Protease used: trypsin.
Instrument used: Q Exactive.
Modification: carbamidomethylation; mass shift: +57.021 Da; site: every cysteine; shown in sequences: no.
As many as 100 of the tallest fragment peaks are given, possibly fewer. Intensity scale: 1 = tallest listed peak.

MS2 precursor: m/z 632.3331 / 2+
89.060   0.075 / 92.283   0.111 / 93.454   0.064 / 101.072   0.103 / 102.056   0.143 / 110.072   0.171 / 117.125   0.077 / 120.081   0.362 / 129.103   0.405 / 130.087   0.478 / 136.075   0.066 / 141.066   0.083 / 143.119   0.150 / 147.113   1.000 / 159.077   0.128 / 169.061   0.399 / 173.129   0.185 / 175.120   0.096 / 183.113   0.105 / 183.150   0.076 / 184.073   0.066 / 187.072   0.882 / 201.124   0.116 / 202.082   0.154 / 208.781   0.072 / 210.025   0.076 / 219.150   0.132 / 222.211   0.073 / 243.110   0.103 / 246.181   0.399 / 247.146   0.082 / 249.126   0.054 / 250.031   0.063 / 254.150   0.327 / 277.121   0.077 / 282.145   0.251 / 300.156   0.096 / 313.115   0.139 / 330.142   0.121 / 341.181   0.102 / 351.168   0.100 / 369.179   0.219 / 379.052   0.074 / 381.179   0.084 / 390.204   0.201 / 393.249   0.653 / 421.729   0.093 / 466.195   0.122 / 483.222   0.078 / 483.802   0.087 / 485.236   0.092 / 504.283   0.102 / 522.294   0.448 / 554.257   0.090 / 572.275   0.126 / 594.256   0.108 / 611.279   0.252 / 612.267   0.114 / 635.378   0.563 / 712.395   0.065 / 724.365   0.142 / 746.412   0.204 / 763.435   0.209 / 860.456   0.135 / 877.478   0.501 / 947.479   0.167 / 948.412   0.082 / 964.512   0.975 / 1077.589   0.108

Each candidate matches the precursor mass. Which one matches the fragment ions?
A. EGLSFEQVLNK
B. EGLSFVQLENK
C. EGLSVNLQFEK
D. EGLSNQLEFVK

Candidate D. Matched fragment ions of the b and y series: 6 for A, 7 for B, 6 for C and 11 for D.

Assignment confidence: 99%
Fragment assignments:
101.072,imm. Q
102.056,a1
120.081,imm. F
129.103,y1-H2O
130.087,y1-NH3
147.113,y1
159.077,a2
169.061,b2-H2O
173.129,int. LS-CO
183.113,int. LS-H2O
184.073,int. SN-H2O
187.072,b2
201.124,int. LS
202.082,int. SN
219.150,int. FV-CO
243.110,int. NQ
246.181,y2
247.146,int. FV
282.145,b3-H2O
300.156,b3
330.142,int. SNQ
369.179,b4-H2O
390.204,int. LEF
393.249,y3
483.222,b5-H2O
485.236,int. NQLE
504.283,y4-H2O
522.294,y4
611.279,b6-H2O
612.267,b6-NH3
635.378,y5
724.365,b7-H2O
746.412,y6-NH3
763.435,y6
860.456,y7-NH3
877.478,y7
947.479,y8-NH3
964.512,y8
1077.589,y9